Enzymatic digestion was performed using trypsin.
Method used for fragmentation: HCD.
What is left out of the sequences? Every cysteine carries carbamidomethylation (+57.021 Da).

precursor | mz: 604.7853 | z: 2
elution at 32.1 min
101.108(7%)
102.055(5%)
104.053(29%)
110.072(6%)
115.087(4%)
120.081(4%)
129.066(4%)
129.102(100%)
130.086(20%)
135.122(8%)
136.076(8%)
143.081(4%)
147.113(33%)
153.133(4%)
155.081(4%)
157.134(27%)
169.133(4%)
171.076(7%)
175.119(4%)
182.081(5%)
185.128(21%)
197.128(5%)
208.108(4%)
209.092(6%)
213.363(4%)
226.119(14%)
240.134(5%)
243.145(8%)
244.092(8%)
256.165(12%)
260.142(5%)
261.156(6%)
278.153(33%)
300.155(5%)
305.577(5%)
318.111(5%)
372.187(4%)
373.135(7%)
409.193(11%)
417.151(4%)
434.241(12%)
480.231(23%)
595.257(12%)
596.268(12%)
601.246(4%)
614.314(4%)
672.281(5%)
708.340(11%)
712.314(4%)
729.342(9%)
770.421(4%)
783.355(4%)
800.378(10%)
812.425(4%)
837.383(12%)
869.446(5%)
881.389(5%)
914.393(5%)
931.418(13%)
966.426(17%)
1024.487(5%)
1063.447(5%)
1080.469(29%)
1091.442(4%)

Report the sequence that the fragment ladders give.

The precursor at m/z 604.7853 with charge 2+ has a neutral mass of 1207.556 Da.

y fragments, read from the C-terminus, starting with one water and one proton (19.018):
y1 147.113: +128.095 = K
y2 278.153: +131.040 = M
y3 409.193: +131.040 = M
y4 480.231: +71.038 = A
y5 595.257: +115.026 = D
y6 708.340: +113.083 = L/I
y7 837.383: +129.043 = E
y8 966.426: +129.043 = E
y9 1080.469: +114.043 = N
From the last y ion to the whole peptide (MH+): 128.09 = K

b ladder as read from the N-terminus, with a proton (1.007) as the base:
b2 243.145: +242.138 = a mass that would fit E + L/I, or K + N
b3 372.187: +129.042 = E
b5 614.314: +242.127 = a mass that would fit E + L/I, or K + N
b6 729.342: +115.028 = D
b7 800.378: +71.036 = A
b8 931.418: +131.040 = M
The last b ion falls 259.13 short of MH+ minus water, which corresponds to a mass that would fit K + M

Matched to KNEELDAMMK, 1207.558 Da calc. The mass differences alone cannot distinguish L from I.

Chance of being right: 99%
Peak labels: y(1)-H2O (129.102), y(2) (278.153), y(1) (147.113), immonium M (104.053), y(9) (1080.469), y(4) (480.231), y(1)-NH3 (130.086), y(8) (966.426), b(2)-NH3 (226.119), b(8) (931.418), y(5) (595.257), y(7) (837.383), precursor-NH3++ (596.268), y(3) (409.193), y(6) (708.340), b(7) (800.378), b(6) (729.342), NE internal (244.092), b(2) (243.145), a(1) (101.108), NEE internal (373.135), b(8)-NH3 (914.393), y(9)-NH3 (1063.447), y(2)-H2O (260.142), LDA internal (300.155), immonium E (102.055), DAM internal (318.111), b(5) (614.314), b(6)-NH3 (712.314), b(7)-NH3 (783.355), b(3) (372.187)